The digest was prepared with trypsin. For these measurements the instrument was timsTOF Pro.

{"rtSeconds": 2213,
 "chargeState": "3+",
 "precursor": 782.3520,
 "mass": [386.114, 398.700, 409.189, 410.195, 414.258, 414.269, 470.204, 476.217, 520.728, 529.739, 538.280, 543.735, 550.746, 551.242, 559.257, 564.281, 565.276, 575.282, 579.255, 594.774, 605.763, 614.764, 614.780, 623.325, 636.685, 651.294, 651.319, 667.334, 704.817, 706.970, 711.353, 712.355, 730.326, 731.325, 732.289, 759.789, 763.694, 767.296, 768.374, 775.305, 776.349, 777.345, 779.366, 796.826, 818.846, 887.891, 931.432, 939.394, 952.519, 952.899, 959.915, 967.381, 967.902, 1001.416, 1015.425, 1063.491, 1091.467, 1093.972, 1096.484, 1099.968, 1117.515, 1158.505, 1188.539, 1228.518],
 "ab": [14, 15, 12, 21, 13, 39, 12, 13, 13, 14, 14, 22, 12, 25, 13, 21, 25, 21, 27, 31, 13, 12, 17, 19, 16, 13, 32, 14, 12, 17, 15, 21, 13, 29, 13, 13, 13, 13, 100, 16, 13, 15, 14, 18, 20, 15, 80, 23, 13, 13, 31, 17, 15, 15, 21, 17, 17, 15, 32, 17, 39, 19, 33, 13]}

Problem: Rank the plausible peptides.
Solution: GVAAQHSQC[+57.0215]FAAWYGHC[+57.0215]PGLK
Estimated confidence: 99%

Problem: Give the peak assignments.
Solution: 410.20 -> b5-NH3 | 414.27 -> y4 | 470.20 -> b9++ | 543.74 -> b10++ | 550.75 -> y9-NH3++ | 559.26 -> y9++ | 564.28 -> b6 | 579.26 -> b11++ | 594.77 -> y10++ | 605.76 -> b12-H2O++ | 614.78 -> b12++ | 651.32 -> b7 | 711.35 -> y6 | 730.33 -> y19+++ | 768.37 -> y7 | 776.35 -> precursor-H2O+++ | 779.37 -> b8 | 931.43 -> y8 | 939.39 -> b9 | 959.92 -> y16++ | 1015.43 -> y17-NH3++ | 1091.47 -> b20-NH3++ | 1099.97 -> b20++ | 1117.52 -> y9 | 1188.54 -> y10 | 1228.52 -> b12